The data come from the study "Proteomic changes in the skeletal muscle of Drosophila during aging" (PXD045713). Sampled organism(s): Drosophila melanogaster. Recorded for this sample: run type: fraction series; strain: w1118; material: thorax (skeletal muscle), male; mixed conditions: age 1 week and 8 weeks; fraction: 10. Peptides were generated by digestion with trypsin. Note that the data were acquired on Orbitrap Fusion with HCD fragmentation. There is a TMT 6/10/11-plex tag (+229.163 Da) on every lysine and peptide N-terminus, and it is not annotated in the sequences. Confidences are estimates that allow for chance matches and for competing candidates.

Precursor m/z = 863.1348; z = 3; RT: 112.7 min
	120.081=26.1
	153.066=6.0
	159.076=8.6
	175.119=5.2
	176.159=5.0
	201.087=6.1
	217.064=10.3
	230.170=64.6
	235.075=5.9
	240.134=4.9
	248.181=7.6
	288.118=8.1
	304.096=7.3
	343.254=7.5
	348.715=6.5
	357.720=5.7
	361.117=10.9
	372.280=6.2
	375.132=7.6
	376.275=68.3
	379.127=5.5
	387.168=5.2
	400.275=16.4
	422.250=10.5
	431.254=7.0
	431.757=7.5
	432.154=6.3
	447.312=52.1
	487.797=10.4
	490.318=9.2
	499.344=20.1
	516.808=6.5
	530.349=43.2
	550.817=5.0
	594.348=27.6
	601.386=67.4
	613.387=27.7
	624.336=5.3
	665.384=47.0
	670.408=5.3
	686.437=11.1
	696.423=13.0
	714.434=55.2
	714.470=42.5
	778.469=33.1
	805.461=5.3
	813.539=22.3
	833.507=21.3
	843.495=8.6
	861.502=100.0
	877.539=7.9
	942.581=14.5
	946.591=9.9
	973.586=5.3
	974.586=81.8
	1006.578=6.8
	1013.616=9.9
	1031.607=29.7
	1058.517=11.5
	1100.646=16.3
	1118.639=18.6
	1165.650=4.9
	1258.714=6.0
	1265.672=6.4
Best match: GLVNTFIGSM[+15.9949]SASAEVLAM[+15.9949]AK
Reliability: near certain
Other possibilities: none
Mods: oxidation on M10 and oxidation on M19 | Molecular formula: C107[13C]8H193N25[15N]2O35S2 | Monoisotopic mass: 2586.3803 Da | Error: +0.9 ppm | Matched intensity: 85% | Cleavages seen: 16 of 20 | Precursor neutral mass: 2586.383 Da
Assignments: y1 at 376.275, y2 at 447.312, y3 at 594.348, y4 at 665.384, y5 at 778.469, y6 at 877.539, y7 at 1006.578, b2 at 400.275, b3 at 499.344, b4 at 613.387, b5 at 714.434, b6 at 861.502, b7 at 974.586, b8 at 1031.607, b9 at 1118.639, b10 at 1265.672, y3-CH4SO at 530.349, y4-CH4SO at 601.386, y5-CH4SO at 714.470, y6-CH4SO at 813.539, y7-CH4SO at 942.581, y8-CH4SO at 1013.616, y9-CH4SO at 1100.646, y11-CH4SO at 1258.714, b5-H2O at 696.423, b6-H2O at 843.495, a2 at 372.280, a5 at 686.437, a6 at 833.507, a7 at 946.591, int(SA) at 159.076, int(AE) at 201.087, int(SM[+15.9949]-H2O) at 217.064, int(SM[+15.9949]) at 235.075, int(SAE) at 288.118, int(GSM[+15.9949]S) at 379.127, immonium F at 120.081, intact tag at 230.170